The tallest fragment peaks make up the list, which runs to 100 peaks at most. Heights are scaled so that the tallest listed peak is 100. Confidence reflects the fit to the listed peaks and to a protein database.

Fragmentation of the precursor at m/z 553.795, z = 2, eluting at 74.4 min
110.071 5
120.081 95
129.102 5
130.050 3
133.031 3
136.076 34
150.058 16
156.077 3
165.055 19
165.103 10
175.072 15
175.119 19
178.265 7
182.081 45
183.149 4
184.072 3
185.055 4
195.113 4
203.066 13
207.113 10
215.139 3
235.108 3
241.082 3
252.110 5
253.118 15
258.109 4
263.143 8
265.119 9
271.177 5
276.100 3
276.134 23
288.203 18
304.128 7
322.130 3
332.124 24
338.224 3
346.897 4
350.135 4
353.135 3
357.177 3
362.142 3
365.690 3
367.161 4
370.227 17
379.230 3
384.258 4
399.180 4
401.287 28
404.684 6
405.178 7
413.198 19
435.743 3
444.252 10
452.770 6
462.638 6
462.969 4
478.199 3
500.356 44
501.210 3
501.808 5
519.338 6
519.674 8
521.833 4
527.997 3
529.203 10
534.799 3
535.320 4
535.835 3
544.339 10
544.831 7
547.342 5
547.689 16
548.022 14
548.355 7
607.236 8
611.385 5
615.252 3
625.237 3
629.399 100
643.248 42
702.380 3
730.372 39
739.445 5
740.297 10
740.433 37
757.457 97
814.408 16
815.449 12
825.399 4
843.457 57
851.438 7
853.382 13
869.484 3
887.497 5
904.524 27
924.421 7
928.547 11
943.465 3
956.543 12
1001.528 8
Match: DSFQEVILR
Probability: 99%
Modified residues: none; Molecular formula: C49H79N13O16; Calculated mass: 1105.5768 Da; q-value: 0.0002; Observed mass: 1105.575 Da; Order taken from the database: D1-S2
Ions assigned: 629.399 y5; 757.457 y6; 120.081 Imm-F; 500.356 y4; 740.433 y6-NH3; 401.287 y3; 904.524 y7; 332.124 b3-H2O; 276.134 int(FQ); 175.119 y1; 288.203 y2; 370.227 y6-H2O++; 175.072 a2; 203.066 b2; 207.113 int(SF-CO); 444.252 y7-NH3++; 607.236 b5; 405.178 int(FQE); 452.770 y7++; 271.177 y2-NH3; 739.445 y6-H2O; 611.385 y5-H2O; 887.497 y7-NH3; 258.109 int(QE); 384.258 y3-NH3; 350.135 b3; 185.055 b2-H2O; 235.108 int(SF); 357.177 int(QEV); 478.199 b4; 379.230 y6++
Looks chimeric with: DEFHNPLAY, charge 2, m/z 553.25; its peaks: 182.081 y1; 253.118 y2; 529.203 b4; 643.248 b5; 740.297 b6; 853.382 b7; 924.421 b8

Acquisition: Species sampled: Homo sapiens. Sample details: clinical group: acute myeloid leukemia; extract: HLA-bound peptides (immunoprecipitation). Which protease was used? None; the peptides were measured undigested. MS2 fragmentation method: HCD.